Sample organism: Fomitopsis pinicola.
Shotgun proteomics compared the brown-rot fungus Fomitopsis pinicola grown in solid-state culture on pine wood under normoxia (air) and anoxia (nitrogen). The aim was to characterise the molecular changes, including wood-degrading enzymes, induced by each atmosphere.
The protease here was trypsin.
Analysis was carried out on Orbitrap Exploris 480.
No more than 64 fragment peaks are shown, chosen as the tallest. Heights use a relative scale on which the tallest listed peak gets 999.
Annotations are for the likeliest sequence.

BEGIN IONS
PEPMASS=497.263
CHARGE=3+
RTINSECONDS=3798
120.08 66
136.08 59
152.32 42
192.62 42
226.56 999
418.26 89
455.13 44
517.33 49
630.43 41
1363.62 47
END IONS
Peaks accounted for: 418.26 [y4], 517.33 [y5], 630.43 [y6]
Peptide: LTDNSEEALVASLK - 60%